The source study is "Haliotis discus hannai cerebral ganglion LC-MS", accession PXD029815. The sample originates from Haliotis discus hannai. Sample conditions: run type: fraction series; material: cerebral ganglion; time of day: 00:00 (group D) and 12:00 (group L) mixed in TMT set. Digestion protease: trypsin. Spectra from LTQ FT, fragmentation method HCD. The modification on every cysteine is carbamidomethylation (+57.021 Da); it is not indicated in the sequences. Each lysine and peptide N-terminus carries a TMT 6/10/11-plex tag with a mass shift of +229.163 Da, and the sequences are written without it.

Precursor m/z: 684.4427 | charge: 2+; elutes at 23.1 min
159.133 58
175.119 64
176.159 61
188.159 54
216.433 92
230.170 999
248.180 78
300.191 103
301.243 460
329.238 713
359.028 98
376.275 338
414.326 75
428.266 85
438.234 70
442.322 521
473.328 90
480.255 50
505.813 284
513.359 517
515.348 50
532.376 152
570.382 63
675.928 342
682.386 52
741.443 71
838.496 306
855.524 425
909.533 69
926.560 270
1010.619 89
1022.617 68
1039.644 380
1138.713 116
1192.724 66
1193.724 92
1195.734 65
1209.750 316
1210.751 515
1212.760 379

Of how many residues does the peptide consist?
Residue count: 8.

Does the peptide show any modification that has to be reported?
No.

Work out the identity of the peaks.
376.275 -> y1, 532.376 -> y2, 855.524 -> y5, 428.266 -> y5++, 926.560 -> y6, 1039.644 -> y7, 329.238 -> b1, 442.322 -> b2, 513.359 -> b3, 515.348 -> y2-NH3, 741.443 -> y4-NH3, 838.496 -> y5-NH3, 909.533 -> y6-NH3, 1022.617 -> y7-NH3, 301.243 -> a1, 414.326 -> a2, 675.928 -> parent-NH3++, 480.255 -> int PPER, 230.170 -> cleaved tag

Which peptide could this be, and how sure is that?
VIAPPERK
Certainty: confident

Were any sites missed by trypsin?
missed=1; after R7.

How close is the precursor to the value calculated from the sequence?
We calculate m/z 684.4424, so the error is +0.5 ppm.